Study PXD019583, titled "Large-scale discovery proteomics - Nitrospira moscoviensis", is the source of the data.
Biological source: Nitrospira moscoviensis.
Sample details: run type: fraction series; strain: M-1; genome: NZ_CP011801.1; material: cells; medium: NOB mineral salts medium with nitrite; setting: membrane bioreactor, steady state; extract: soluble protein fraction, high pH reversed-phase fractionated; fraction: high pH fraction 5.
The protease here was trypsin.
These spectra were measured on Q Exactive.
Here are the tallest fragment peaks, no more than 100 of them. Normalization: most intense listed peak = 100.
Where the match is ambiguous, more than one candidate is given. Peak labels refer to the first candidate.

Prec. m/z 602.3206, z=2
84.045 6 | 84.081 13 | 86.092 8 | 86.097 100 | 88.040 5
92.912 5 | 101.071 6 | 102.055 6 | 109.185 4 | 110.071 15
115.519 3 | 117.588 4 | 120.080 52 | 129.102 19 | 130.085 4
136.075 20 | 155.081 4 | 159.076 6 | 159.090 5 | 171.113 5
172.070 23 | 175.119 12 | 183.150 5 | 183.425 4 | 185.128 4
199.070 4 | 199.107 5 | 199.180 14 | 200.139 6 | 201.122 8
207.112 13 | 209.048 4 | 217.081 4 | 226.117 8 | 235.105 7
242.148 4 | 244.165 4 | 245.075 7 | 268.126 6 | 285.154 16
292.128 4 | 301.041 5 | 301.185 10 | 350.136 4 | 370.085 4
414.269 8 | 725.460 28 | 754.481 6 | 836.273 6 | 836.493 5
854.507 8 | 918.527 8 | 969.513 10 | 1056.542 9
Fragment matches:
  175.119 y(1)
  725.460 y(6)
  854.507 y(7)
  235.105 b(2)
  350.136 b(3)
  836.493 y(7)-H2O
  207.112 a(2)
  217.081 internal DE-CO
  245.075 internal DE
  84.045 E-H2O immonium
  86.097 L/I immonium
  88.040 D immonium
  102.055 E immonium
  120.080 F immonium
Sequence: FSDEPINLIR
Probability correct: 0.90
Modified residues: none; Elemental formula: C54H86N14O17; Error: -2.4 ppm; Source protein: Uncharacterized protein (NITMOv2_4829, A0A0K2GKP8); Taxon: Nitrospira moscoviensis; Observed mass: 1202.627 Da
Likely interfering peptide: NGLYGALVIGPK/2 at m/z 601.35, with b(2) 172.070, y(2) 244.165, b(3) 285.154, y(3) 301.185, y(4) 414.269, y(8) 754.481